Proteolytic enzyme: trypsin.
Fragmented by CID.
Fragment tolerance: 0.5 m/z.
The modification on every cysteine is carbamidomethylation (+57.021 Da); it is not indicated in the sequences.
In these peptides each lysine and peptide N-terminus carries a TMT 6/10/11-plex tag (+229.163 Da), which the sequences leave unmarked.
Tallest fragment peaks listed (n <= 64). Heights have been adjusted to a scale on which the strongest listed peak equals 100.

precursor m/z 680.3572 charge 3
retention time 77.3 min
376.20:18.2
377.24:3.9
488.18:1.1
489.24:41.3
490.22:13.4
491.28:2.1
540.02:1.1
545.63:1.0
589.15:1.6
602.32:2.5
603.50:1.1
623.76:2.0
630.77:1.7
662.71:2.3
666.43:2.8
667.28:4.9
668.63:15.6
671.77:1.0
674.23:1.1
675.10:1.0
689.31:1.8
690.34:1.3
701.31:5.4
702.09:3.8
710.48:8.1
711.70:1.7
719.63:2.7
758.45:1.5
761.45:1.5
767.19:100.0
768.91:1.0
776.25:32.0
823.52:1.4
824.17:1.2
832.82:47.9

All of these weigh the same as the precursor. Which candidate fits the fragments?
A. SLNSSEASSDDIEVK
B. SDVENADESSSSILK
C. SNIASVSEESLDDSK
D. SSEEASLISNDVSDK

B - SDVENADESSSSILK. Matched b and y ion counts: 2 for A, 7 for B, 2 for C and 4 for D.

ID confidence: 0.99
Fragment matches: 376.20 (y1+), 377.24 (y1+ 13C), 489.24 (y2+), 490.22 (y2+ 13C), 602.32 (y3+), 603.50 (y3+ 13C), 710.48 (b12-H2O++), 776.25 (b13++ or y5+), 832.82 (b14++)